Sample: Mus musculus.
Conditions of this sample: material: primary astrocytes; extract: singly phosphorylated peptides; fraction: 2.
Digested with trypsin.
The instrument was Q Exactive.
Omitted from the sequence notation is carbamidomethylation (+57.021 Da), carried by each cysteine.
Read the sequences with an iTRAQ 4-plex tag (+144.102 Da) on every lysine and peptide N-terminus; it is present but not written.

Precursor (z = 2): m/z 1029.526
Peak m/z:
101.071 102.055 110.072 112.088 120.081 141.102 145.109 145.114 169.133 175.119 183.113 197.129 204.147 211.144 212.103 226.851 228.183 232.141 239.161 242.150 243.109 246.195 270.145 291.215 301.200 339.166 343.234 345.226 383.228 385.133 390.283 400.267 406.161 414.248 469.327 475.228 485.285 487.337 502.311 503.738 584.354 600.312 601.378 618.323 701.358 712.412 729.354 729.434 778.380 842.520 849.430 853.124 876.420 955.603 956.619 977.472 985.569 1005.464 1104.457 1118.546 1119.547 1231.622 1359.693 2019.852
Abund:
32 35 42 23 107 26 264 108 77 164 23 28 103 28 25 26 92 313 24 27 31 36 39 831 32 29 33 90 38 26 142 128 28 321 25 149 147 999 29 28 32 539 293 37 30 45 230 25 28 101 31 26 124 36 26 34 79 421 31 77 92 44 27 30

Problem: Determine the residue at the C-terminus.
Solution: K (lysine).

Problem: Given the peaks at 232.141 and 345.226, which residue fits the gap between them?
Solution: Gap: 113.085 | Match: leucine or isoleucine (L/I) | Residue mass: 113.084

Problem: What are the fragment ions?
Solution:
487.337 → y3
291.215 → y1
600.312 → b5-H3PO4
1005.464 → b8-H3PO4
414.248 → b3-H3PO4
232.141 → b1
601.378 → y4
145.109 → tag ion
729.354 → b6-H3PO4
485.285 → b4-H3PO4
390.283 → y2
876.420 → b7-H3PO4
120.081 → imm. F
204.147 → a1
842.520 → y6
1119.547 → b9-H3PO4 isotope
345.226 → b2
1118.546 → b9-H3PO4
169.133 → int(PV-CO)
712.412 → y5-NH3
1231.622 → b10-H3PO4
955.603 → y7
102.055 → imm. E
584.354 → y4-NH3
101.071 → imm. Q
243.109 → int(QN)
406.161 → int(EFE)
197.129 → int(PV)
242.150 → int(LQ)
1359.693 → b11-H3PO4
469.327 → y3-H2O
212.103 → int(NP)
729.434 → y5

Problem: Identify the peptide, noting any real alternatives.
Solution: SLS[Phospho]ADEFEILQNPVK
Assignment confidence: 0.99
Competing matches: nothing close

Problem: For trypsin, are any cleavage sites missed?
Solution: Zero.

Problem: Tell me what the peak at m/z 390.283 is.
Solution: The peak at m/z 390.283 belongs to y2, i.e. the last 2 residues (VK), charge 1+.

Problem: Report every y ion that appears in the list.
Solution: y1, y2, y3, y4, y5, y6 and y7.